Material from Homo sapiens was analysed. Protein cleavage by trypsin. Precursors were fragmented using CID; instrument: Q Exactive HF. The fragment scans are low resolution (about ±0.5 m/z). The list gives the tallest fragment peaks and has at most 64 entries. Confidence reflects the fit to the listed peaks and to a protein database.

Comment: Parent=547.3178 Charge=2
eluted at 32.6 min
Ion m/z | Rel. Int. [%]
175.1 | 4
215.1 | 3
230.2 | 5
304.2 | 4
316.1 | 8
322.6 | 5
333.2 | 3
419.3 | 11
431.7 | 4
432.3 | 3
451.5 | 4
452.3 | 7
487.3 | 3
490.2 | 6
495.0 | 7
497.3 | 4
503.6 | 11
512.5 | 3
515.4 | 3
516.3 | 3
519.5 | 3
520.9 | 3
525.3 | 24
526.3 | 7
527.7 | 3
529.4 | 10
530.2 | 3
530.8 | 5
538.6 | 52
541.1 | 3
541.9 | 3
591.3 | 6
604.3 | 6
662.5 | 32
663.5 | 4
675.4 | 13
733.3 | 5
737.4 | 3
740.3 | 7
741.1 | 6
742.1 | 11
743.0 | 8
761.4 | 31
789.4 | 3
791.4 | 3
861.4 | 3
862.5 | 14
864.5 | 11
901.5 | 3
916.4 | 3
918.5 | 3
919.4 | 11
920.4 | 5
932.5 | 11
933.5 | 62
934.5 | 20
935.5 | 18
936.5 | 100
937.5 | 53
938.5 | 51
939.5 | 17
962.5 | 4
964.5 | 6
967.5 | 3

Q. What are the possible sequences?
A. (+304.21)-NATAVTGR
P(correct): 99%
Runners-up: none

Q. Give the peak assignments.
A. y1 (175.1); y2-17 (215.1); y3-17 (316.1); y3 (333.2); b1 (419.3); y4 (432.3); b2 (490.2); y5 (503.6); p-18^2 (538.6); b3 (591.3); y6 (604.3); b4 (662.5); b4+i (663.5); y7 (675.4); b5 (761.4); b6 (862.5); b7-18 (901.5); b7 (919.4); b7+i (920.4)

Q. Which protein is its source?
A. ATPase family AAA domain-containing protein 3B (ATAD3B, Q5T9A4), residues 266 to 273 (shared; other genes: 1).

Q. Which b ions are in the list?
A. b1, b2, b3, b4, b5, b6 and b7.

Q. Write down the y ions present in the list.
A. y1, y3, y4, y5, y6 and y7.

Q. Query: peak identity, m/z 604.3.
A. Peak at m/z 604.3, assigned y6: the last 6 residues (TAVTGR), charge 1+.